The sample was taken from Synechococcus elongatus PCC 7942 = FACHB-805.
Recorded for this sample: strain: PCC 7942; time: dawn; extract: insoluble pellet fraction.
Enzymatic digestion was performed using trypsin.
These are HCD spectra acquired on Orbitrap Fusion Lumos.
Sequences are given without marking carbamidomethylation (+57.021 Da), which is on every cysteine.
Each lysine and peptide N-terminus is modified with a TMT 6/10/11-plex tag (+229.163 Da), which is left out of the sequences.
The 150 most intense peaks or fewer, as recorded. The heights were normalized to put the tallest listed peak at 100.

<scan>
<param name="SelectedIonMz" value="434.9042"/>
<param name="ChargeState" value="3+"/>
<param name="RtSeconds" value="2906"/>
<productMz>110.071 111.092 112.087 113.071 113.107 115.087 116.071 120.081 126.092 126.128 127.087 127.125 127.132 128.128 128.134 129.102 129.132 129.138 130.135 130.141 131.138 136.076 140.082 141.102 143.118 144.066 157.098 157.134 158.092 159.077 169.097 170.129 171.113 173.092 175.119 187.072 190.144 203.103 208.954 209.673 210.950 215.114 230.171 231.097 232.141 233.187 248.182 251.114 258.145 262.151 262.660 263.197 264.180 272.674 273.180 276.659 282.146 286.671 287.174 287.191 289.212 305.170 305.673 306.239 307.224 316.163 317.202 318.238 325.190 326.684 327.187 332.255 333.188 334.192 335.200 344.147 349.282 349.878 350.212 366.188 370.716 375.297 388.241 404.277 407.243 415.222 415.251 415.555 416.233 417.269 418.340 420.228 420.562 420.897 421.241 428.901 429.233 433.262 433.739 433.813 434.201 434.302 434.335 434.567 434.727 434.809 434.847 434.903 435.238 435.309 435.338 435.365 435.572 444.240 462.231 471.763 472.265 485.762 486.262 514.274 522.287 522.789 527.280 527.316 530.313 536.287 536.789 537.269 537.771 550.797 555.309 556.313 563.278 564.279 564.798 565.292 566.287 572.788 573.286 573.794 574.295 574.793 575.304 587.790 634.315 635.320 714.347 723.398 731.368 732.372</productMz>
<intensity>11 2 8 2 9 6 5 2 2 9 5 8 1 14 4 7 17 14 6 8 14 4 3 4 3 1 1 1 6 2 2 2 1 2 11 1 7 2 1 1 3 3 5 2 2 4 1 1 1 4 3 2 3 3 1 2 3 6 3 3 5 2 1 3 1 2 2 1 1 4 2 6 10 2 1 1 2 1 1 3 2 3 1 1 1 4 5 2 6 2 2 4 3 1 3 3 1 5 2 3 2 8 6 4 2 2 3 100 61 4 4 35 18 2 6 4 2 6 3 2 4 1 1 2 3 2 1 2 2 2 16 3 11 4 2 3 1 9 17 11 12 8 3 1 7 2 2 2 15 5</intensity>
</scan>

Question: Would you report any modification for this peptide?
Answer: No reportable modification.

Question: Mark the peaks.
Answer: 175.119 [y1 +R] | 232.141 [y2 +G] | 333.188 [y3 +T] | 462.231 [y4 +E] | 563.278 [y5 +T] | 282.146 [y5++] | 634.315 [y6 +A] | 731.368 [y7 +P] | 366.188 [y7++] | 444.240 [y8++ +R] | 287.191 [b1 +G] | 416.233 [b2 +E] | 286.671 [b3++ +R] | 335.200 [b4++ +P] | 370.716 [b5++ +A] | 421.241 [b6++ +T] | 485.762 [b7++ +E] | 536.287 [b8++ +T] | 564.798 [b9++ +G] | 158.092 [y1-NH3] | 215.114 [y2-NH3] | 316.163 [y3-NH3] | 714.347 [y7-NH3] | 555.309 [b3-NH3] | 326.684 [b4-NH3++] | 723.398 [b5-NH3] | 527.280 [b8-H2O++] | 388.241 [a2] | 428.901 [parent-H2O+++] | 434.903 [parent+++] | 112.087 [imm(R-NH3)] | 230.171 [whole tag] | 126.128 [reporter] | 127.125 [reporter] | 127.132 [reporter] | 128.128 [reporter] | 128.134 [reporter] | 129.132 [reporter] | 129.138 [reporter] | 130.135 [reporter] | 130.141 [reporter] | 131.138 [reporter] | 287.174 [b3++ iso1] | 327.187 [b4-NH3++ iso1] | 334.192 [y3 iso1] | 429.233 [parent-H2O+++ iso1] | 435.238 [parent+++ iso1] | 486.262 [b7++ iso1] | 536.789 [b8++ iso1] | 556.313 [b3-NH3 iso1] | 564.279 [y5 iso1] | 565.292 [y5 iso2] | 566.287 [y5 iso3] | 635.320 [y6 iso1] | 732.372 [y7 iso1]

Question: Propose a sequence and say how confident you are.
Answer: GERPATETGR
Certainty: 99%

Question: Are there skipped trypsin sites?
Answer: It has none.

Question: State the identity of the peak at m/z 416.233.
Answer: It is b2 at m/z 416.233: the first 2 residues (GE), charge 1+.

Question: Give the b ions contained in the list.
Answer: b1, b2, b3, b4, b5, b6, b7, b8 and b9.